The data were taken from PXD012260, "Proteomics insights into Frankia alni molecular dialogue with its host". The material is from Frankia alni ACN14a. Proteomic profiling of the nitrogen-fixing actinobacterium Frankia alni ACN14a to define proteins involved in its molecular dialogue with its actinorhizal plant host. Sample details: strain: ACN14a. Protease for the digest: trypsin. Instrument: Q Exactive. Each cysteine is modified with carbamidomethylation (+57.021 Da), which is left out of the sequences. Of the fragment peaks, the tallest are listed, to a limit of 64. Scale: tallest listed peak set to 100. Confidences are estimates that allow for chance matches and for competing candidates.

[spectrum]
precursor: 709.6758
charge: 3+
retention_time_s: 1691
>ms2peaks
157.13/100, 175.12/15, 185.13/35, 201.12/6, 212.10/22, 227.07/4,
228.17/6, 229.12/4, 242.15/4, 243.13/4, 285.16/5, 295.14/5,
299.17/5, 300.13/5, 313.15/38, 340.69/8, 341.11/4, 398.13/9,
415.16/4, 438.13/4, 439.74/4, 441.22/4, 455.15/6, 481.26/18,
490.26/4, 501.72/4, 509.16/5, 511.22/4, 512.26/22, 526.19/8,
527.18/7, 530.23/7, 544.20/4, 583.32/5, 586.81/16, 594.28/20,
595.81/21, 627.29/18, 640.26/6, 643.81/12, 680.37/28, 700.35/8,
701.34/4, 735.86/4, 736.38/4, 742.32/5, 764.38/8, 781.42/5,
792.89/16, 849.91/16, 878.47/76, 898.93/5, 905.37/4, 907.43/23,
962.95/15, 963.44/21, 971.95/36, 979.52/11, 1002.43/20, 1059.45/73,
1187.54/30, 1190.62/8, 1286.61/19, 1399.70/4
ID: AIEDNGGAIVKGPYDDAHER
Probability correct: 0.99
Formula: C90H139N27O33; Theoretical neutral mass: 2126.0029 Da; Mass error: +1.3 ppm; Matched intensity: 62%; Cleavages seen: 17 of 19; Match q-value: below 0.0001; Protein: VOC domain-containing protein (FRAAL4180, Q0RI50); Taxon: Frankia alni; Observed mass: 2126.006 Da
Peak labels:
- a2, 157.13
- y9, 1059.45
- y18++, 971.95
- b2, 185.13
- y10, 1187.54
- y17++, 907.43
- y4, 512.26
- y18-NH3++, 963.44
- y10++, 594.28
- y8, 1002.43
- y11, 1286.61
- y5, 627.29
- y15++, 792.89
- y16++, 849.91
- y1, 175.12
- y18-H2O++, 962.95
- y11++, 643.81
- y14++, 764.38
- y12++, 700.35
- y9++, 530.23
- b7-NH3, 640.26
- internal-VK, 228.17
- internal-NGGA, 300.13
- y6, 742.32
- internal-GGAI, 299.17
- y12, 1399.70
- internal-IE, 243.13
- internal-GAI, 242.15
- y7, 905.37
- y13++, 735.86
- y3, 441.22
- y8++, 501.72
Probable co-eluting peptide: VEPNTPTPPPVDR [z=2] - b2 229.12, y5 583.32, y6 680.37, y7 781.42, y8 878.47, y9 979.52, y11 1190.62